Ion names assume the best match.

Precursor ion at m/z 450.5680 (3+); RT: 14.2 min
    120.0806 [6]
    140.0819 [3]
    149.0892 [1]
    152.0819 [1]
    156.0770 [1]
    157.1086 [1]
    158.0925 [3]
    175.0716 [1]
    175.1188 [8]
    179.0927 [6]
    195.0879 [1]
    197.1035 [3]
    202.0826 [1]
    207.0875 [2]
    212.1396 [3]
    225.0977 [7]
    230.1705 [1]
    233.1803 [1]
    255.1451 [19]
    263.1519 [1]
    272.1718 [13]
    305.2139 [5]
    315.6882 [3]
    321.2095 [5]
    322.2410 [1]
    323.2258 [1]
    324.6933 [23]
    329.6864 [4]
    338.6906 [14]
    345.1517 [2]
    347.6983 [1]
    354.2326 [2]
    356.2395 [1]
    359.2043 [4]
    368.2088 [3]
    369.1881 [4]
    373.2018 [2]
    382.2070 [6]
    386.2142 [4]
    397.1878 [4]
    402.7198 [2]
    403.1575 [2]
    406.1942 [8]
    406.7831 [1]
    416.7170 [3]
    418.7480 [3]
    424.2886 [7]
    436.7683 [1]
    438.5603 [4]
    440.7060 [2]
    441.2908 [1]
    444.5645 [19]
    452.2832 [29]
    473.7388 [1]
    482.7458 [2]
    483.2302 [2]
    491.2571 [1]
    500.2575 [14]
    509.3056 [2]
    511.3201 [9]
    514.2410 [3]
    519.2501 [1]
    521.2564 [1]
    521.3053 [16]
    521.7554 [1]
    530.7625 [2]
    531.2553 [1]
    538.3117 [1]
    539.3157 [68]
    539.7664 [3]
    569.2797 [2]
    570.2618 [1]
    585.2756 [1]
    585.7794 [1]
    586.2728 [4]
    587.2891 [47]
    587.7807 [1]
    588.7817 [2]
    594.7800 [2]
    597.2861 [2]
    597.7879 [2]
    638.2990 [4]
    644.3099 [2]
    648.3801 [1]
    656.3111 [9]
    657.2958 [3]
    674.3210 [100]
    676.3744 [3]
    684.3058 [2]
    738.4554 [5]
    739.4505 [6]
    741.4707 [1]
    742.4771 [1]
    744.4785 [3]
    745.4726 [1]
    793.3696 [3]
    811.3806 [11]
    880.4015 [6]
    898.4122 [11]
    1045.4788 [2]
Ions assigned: 674.3210 -> y6+, 539.3157 -> b2+, 587.2891 -> y5+, 452.2832 -> b1+, 444.5645 -> p-H2O+++, 255.1451 -> y2-NH3+, 521.3053 -> b2-H2O+, 338.6906 -> b3++, 500.2575 -> y4+, 272.1718 -> y2+, 898.4122 -> y8+, 811.3806 -> y7+, 656.3111 -> y6-H2O+, 511.3201 -> a2+, 406.1942 -> y7++, 175.1188 -> y1+, 424.2886 -> a1+, 225.0977 -> internal-SH, 120.0806 -> immonium F, 382.2070 -> b4++, 880.4015 -> y8-H2O+, 305.2139 -> intact tag, 397.1878 -> y7-H2O++, 386.2142 -> y3+, 329.6864 -> b3-H2O++, 369.1881 -> y3-NH3+, 539.7664 -> b7++, 676.3744 -> b3+, 793.3696 -> y7-H2O+, 197.1035 -> internal-SH-CO, 416.7170 -> b5-H2O++, 158.0925 -> y1-NH3+, 657.2958 -> y6-NH3+, 569.2797 -> y5-H2O+, 530.7625 -> b7-H2O++, 483.2302 -> y4-NH3+, 373.2018 -> b4-H2O++, 207.0875 -> internal-SH-H2O, 482.7458 -> b6++, 403.1575 -> internal-SSNN, 440.7060 -> y8-H2O++, 570.2618 -> y5-NH3+, 531.2553 -> b7-NH3++, 648.3801 -> a3+, 202.0826 -> internal-SN, 175.0716 -> internal-SS, 473.7388 -> b6-H2O++, 157.1086 -> y1-H2O+
Peptide call: [TMTpro]-FSHSSNNPR
How sure: very high, 99%
Modifications: a TMTpro tag on the N-terminus | Molecular formula: C51[13C]7H89N17[15N]2O18 | Theoretical neutral mass: 1348.6809 Da | Precursor mass error: +1.0 ppm | Intensity explained: 79% | Bonds covered: 8 of 8 | Protein match: Metabotropic glycine receptor (Gpr158, Q8C419) | Residues: 667-675 | Precursor neutral mass: 1348.682 Da | Order taken from the database: none

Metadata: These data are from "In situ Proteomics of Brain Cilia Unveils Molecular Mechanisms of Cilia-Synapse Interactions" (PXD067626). Taxonomy: Mus musculus. Proximity biotinylation with an Arl13b-TurboID knock-in mouse was used to map the proteome of primary cilia in brain and compare it with kidney cilia. Streptavidin-enriched biotinylated proteins from TurboID and control tissues were quantified by multiplexed TMTpro proteomics after high-pH fractionation. Proteins were proteolysed with trypsin. Fragmentation used: HCD.